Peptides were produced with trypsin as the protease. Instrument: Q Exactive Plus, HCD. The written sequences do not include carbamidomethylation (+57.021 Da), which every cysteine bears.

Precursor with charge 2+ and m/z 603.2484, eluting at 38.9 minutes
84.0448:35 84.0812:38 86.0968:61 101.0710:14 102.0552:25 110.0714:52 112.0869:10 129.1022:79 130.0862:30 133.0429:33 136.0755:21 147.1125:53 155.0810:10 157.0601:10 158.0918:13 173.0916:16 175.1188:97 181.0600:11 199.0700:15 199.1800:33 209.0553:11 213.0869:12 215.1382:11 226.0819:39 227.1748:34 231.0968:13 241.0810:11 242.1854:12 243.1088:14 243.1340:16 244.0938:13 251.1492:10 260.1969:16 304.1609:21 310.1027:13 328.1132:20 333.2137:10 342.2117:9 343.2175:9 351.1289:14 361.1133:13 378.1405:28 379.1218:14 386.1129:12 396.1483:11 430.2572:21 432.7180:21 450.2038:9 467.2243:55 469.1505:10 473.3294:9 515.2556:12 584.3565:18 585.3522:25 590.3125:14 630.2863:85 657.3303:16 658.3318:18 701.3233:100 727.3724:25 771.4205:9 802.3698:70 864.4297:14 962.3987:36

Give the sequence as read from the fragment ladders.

With m/z 603.2484 and charge 2+, the precursor has a neutral mass of 1204.482 Da.

y series, reading in from the C-terminus, initial value water plus a proton (19.018):
y1 175.1188: +156.1010 = R
y2 304.1609: +129.0421 = E
y3 467.2243: +163.0634 = Y
y4 630.2863: +163.0620 = Y
y5 701.3233: +71.0370 = A
y6 802.3698: +101.0465 = T
y7 962.3987: +160.0289 = C(+57.02)
Going from the last y ion to the whole peptide (MH+): 243.09 = tentatively D + Q, or E + N, or G + W, order unknown

These steps get as far as <gap 243.09>CTAYYER, leaving the gaps open.

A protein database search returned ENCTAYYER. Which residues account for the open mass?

- EN: calculated 243.086, observed 243.09
Total: 1204.482 Da calculated, 1204.482 Da from the precursor.

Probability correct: 99%
Fragment annotation: 84.0448 imm. E-18; 102.0552 a1; 112.0869 imm. R-17; 133.0429 imm. C(cam); 136.0755 imm. Y; 158.0918 y1-17; 175.1188 y1; 226.0819 b2-18; 244.0938 b2; 304.1609 y2; 386.1129 b3-18; 467.2243 y3; 630.2863 y4; 701.3233 y5; 802.3698 y6; 962.3987 y7